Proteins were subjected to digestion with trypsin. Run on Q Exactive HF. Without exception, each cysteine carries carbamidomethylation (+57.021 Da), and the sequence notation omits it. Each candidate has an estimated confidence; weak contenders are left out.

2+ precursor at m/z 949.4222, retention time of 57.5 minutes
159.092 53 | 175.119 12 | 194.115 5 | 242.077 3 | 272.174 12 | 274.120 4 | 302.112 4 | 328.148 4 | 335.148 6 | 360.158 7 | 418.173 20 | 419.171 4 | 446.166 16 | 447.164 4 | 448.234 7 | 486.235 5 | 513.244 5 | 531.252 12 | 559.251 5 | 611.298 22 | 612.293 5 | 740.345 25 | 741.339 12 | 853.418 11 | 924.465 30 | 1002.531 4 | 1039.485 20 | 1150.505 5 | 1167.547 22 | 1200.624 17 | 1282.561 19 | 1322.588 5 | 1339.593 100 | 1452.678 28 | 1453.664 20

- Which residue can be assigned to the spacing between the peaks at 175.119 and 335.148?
  The interval measures 160.029 and matches cysteine (C) with carbamidomethylation, residue mass 160.031.

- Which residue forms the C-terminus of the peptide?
  Arginine [R].

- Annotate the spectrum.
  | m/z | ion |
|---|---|
| 175.119 | y1 +R |
| 335.148 | y2 +C |
| 448.234 | y3 +L |
| 611.298 | y4 +Y |
| 740.345 | y5 +E |
| 853.418 | y6 +I |
| 924.465 | y7 +A |
| 1039.485 | y8 +D |
| 1167.547 | y9 +Q |
| 1282.561 | y10 +D |
| 1339.593 | y11 +G |
| 1452.678 | y12 +L |
| 446.166 | b4 |
| 559.251 | b5 +L |
| 242.077 | b3-18 |
| 418.173 | a4 |
| 274.120 | internal LC |
| 302.112 | internal DW |
| 159.092 | W immonium |

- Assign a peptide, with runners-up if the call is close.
  1. GSDWLGDQDAIEYLCR: very strong

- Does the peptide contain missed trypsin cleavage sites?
  None were missed.